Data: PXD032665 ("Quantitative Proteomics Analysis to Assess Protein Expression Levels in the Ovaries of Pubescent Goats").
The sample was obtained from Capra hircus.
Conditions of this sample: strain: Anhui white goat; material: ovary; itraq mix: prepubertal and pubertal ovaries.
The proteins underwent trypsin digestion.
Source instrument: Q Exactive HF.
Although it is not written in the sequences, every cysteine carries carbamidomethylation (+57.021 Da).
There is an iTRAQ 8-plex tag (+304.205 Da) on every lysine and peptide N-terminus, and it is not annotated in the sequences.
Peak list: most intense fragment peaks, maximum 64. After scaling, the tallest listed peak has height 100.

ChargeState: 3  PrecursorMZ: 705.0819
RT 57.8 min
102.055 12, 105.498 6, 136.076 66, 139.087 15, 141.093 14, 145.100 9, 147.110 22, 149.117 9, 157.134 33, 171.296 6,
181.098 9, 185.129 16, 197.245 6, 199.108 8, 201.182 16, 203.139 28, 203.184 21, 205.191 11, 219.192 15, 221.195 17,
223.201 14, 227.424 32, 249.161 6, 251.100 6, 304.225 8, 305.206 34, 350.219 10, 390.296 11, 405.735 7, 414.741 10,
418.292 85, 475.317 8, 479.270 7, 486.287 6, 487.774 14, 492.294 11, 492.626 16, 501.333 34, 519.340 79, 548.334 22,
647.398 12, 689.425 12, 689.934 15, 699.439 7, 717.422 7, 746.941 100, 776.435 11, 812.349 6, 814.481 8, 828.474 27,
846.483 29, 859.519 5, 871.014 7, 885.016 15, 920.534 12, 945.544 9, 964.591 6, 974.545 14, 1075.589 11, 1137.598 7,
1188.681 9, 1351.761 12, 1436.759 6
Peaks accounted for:
- imm E, 102.055
- imm Y, 136.076
- internal-TP-H2O, 181.098
- y2-H2O, 185.129
- internal-TP, 199.108
- y2, 203.139
- a1, 390.296
- b1, 418.292
- b2-H2O, 501.333
- b2, 519.340
- internal-KD, 548.334
- internal-VKD, 647.398
- b7 2+, 689.425
- b4-H2O, 699.439
- b8 2+, 746.941
- b9 2+, 828.474
- b5, 846.483
- internal-PTEVK, 859.519
- b10 2+, 885.016
- b11 2+, 920.534
- b6, 945.544
- internal-PTEVKD, 974.545
Possible identities:
#1 LTPTEVKDYLAAIA (prob. 99%)
Modified residues: only the fixed ones
Mass error: -2.5 ppm
Cleavages seen: 10 of 13
Observed mass: 2112.224 Da
Residues whose order the peaks leave open: P3-E5, I13-A14